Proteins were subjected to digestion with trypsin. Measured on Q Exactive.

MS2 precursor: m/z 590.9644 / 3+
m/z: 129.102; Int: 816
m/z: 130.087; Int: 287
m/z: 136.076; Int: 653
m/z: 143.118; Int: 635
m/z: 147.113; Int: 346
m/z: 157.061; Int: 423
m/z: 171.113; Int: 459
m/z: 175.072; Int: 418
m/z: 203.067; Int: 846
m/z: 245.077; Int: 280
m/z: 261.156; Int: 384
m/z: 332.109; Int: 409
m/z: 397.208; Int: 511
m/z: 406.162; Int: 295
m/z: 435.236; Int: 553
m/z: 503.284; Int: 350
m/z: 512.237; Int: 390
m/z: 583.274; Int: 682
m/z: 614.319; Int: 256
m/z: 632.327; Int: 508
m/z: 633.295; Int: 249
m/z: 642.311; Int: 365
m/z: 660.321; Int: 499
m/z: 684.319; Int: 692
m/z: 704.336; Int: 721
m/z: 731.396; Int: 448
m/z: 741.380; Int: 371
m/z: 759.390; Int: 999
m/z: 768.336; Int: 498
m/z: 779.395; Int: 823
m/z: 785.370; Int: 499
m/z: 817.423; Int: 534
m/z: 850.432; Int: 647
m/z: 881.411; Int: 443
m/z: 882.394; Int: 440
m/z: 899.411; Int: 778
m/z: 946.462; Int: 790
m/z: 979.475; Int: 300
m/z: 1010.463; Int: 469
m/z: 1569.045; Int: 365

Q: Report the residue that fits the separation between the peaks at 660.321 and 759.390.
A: A gap of 99.069 fits valine (V), residue mass 99.068.

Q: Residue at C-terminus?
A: K (lysine).

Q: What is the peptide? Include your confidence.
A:
  KISDESVLNTTADSYK [very high, 99%]

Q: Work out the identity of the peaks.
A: {"b7": 759.390, "y1-H2O": 129.102, "y8": 899.411, "y6": 684.319, "y5": 583.274, "imm. Y": 136.076, "y3": 397.208, "b6": 660.321, "y7": 785.370, "y7-NH3": 768.336, "a7": 731.396, "y8-NH3": 882.394, "y4": 512.237, "b7-H2O": 741.380, "b6-H2O": 642.311, "y1": 147.113, "y1-NH3": 130.087, "internal DE": 245.077}
Probable co-eluting peptide: SDEAFEELNK, charge 2, m/z 591.27; its peaks: b2 203.067, y2 261.156, b3 332.109, y4 503.284, y5 632.327, y6 779.395, y7 850.432, y8 979.475